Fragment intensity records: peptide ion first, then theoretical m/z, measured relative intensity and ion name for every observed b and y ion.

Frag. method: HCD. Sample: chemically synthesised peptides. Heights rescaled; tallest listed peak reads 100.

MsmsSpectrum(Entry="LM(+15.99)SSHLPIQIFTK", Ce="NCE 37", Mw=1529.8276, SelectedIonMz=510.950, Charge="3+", m_z=[147.113, 248.160, 261.127, 286.628, 343.171, 348.159, 391.697, 395.229, 423.758, 435.191, 512.268, 572.250, 636.372, 685.334, 709.379, 749.456, 782.387, 846.508, 895.471, 1023.529], height=[83, 79, 35, 37, 12, 9, 14, 86, 19, 12, 6, 100, 42, 40, 5, 27, 9, 83, 12, 12], assignment=["y1", "y2", "b2", "b5++", "b6++", "b3", "b7++", "y3", "y7++", "b4", "b9++", "b5", "y5", "b6", "y12++", "y6", "b7", "y7", "b8", "b9"])

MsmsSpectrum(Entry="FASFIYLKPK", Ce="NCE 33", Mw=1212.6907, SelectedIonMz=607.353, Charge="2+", m_z=[147.113, 219.113, 244.166, 306.145, 372.261, 381.250, 453.213, 454.784, 485.345, 498.300, 533.818, 566.297, 648.408, 761.492, 908.560, 995.592, 1066.630], height=[59, 99, 81, 47, 49, 9, 10, 8, 31, 27, 13, 10, 100, 58, 25, 64, 11], assignment=["y1", "b2", "y2", "b3", "y3", "y6++", "b4", "y7++", "y4", "y8++", "y9++", "b5", "y5", "y6", "y7", "y8", "y9"])

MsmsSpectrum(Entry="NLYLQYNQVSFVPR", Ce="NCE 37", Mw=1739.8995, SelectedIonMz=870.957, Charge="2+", m_z=[175.119, 228.134, 272.172, 371.240, 391.198, 518.309, 605.341, 704.409, 832.468, 946.510, 1109.574, 1237.632, 1350.716, 1513.780], height=[29, 64, 85, 19, 100, 13, 63, 27, 17, 56, 83, 69, 50, 20], assignment=["y1", "b2", "y2", "y3", "b3", "y4", "y5", "y6", "y7", "y8", "y9", "y10", "y11", "y12"])

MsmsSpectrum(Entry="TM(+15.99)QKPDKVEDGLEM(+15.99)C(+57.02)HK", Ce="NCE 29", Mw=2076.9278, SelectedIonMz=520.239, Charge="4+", m_z=[147.113, 222.605, 249.090, 284.172, 296.123, 359.165, 360.644, 377.149, 411.846, 417.186, 423.213, 445.697, 453.559, 454.544, 472.747, 496.573, 503.210, 505.244, 525.238, 537.268, 567.731, 567.936, 591.238, 594.782, 610.622, 617.266, 623.293, 644.615, 659.634, 679.835, 681.313, 717.324, 720.280, 738.827, 744.356, 787.353, 833.364, 845.419, 890.386, 1005.413, 1134.455], height=[36, 4, 62, 16, 35, 6, 27, 17, 12, 10, 33, 60, 4, 23, 28, 7, 38, 21, 46, 25, 69, 31, 64, 34, 55, 65, 62, 12, 100, 33, 25, 22, 85, 10, 23, 80, 11, 12, 16, 13, 6], assignment=["y1", "y3++", "b2", "y2", "y4++", "b6++", "y5++", "b3", "y10+++", "y6++", "b7++", "y7++", "b12+++", "y11+++", "b8++", "b13+++", "y8++", "b4", "y13+++", "b9++", "y9++", "y14+++", "y4", "b10++", "y15+++", "y10++", "b11++", "b16+++", "y16+++", "b12++", "y11++", "b6", "y5", "y12++", "b13++", "y13++", "y6", "b7", "y7", "y8", "y9"])

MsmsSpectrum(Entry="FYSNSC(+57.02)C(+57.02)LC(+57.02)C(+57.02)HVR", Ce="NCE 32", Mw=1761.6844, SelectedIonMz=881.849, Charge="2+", m_z=[175.119, 274.187, 311.139, 398.171, 411.246, 571.277, 582.730, 599.246, 626.246, 683.268, 726.784, 731.308, 808.315, 844.392, 1004.422, 1164.453, 1251.485, 1365.528, 1452.560], height=[62, 44, 61, 15, 47, 56, 18, 10, 31, 18, 47, 100, 15, 54, 77, 74, 80, 35, 85], assignment=["y1", "y2", "b2", "b3", "y3", "y4", "y8++", "b5", "y9++", "y10++", "y11++", "y5", "y12++", "y6", "y7", "y8", "y9", "y10", "y11"])

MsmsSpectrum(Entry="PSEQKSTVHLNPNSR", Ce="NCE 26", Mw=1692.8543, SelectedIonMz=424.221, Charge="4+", m_z=[175.119, 185.092, 237.127, 262.151, 285.648, 294.148, 314.135, 329.164, 332.170, 350.690, 369.865, 375.532, 376.194, 407.879, 418.230, 419.220, 429.222, 440.230, 442.193, 460.916, 468.754, 473.247, 478.244, 497.751, 503.930, 519.278, 532.941, 554.293, 562.794, 570.288, 587.290, 611.315, 626.841, 690.871, 700.374, 837.433], height=[4, 9, 33, 6, 3, 6, 11, 4, 12, 5, 9, 3, 9, 68, 5, 16, 6, 3, 8, 11, 7, 98, 2, 66, 6, 17, 100, 16, 57, 11, 30, 16, 6, 2, 9, 3], assignment=["y1", "b2", "y4++", "y2", "b5++", "y5++", "b3", "b6++", "b9+++", "y6++", "b10+++", "y10+++", "y3", "b11+++", "y11+++", "y7++", "b8++", "b12+++", "b4", "y12+++", "y8++", "y4", "b13+++", "b9++", "y13+++", "y9++", "y14+++", "b10++", "y10++", "b5", "y5", "b11++", "y11++", "y12++", "y6", "y7"])

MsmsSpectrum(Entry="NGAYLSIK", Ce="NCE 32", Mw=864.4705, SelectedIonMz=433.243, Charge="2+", m_z=[147.113, 172.072, 243.109, 260.197, 312.192, 347.229, 460.313, 623.376, 694.413, 751.435], height=[71, 35, 18, 25, 12, 99, 67, 100, 19, 39], assignment=["y1", "b2", "b3", "y2", "y5++", "y3", "y4", "y5", "y6", "y7"])

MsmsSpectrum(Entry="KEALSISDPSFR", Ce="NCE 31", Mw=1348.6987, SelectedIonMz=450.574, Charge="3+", m_z=[175.119, 253.640, 258.145, 265.153, 311.153, 322.187, 329.182, 365.211, 409.219, 442.266, 506.272, 529.298, 621.299, 642.382, 708.331, 729.414, 821.415, 844.441, 908.447], height=[5, 37, 3, 1, 1, 4, 2, 1, 18, 7, 100, 30, 8, 10, 18, 1, 1, 4, 1], assignment=["y1", "y4++", "b2", "b5++", "y5++", "y2", "b3", "b7++", "y3", "b4", "y4", "b5", "y5", "b6", "y6", "b7", "y7", "b8", "y8"])

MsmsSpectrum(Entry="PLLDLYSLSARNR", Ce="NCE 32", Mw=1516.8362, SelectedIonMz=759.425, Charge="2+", m_z=[175.119, 211.144, 289.162, 324.228, 439.255, 540.301, 552.339, 597.815, 603.332, 654.357, 710.899, 715.403, 716.416, 803.448, 966.512, 1079.596, 1194.623, 1229.689, 1307.707, 1343.732], height=[18, 40, 5, 8, 32, 100, 9, 10, 8, 20, 12, 6, 6, 13, 12, 7, 7, 3, 6, 8], assignment=["y1", "b2", "y2", "b3", "b4", "y9++", "b5", "y10++", "y5", "y11++", "y12++", "b6", "y6", "y7", "y8", "y9", "y10", "b11", "y11", "b12"])

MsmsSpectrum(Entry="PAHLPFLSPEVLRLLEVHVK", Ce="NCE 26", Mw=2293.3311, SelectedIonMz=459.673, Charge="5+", m_z=[147.113, 241.658, 258.650, 306.156, 332.184, 388.726, 419.240, 432.242, 477.961, 506.972, 553.856, 603.390, 626.040, 663.361, 667.911, 716.438, 759.954, 776.445, 816.496], height=[4, 7, 14, 22, 14, 12, 28, 15, 100, 31, 19, 22, 12, 27, 26, 34, 21, 9, 10], assignment=["y1", "y4++", "b5++", "b3", "b6++", "b7++", "b4", "b8++", "y12+++", "y13+++", "y9++", "y10++", "y16+++", "b6", "y11++", "y12++", "y13++", "b7", "y14++"])

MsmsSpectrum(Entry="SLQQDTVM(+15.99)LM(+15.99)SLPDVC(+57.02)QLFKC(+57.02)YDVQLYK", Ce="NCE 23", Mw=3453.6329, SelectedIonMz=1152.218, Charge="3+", m_z=[147.113, 201.123, 310.176, 329.182, 423.260, 457.241, 572.267, 650.387, 673.315, 772.384, 882.926, 919.419, 932.460, 1032.503, 1038.500, 1088.508, 1095.042, 1138.558, 1179.538, 1212.076, 1268.618, 1342.136, 1363.672, 1379.655], height=[6, 20, 9, 35, 6, 18, 26, 14, 23, 24, 11, 17, 11, 13, 100, 10, 11, 45, 13, 25, 24, 35, 10, 16], assignment=["y1", "b2", "y2", "b3", "y3", "b4", "b5", "y5", "b6", "b7", "y13++", "b8", "y14++", "b9", "y16++", "y8", "y17++", "y18++", "b10", "y19++", "y20++", "y21++", "y10", "b12"])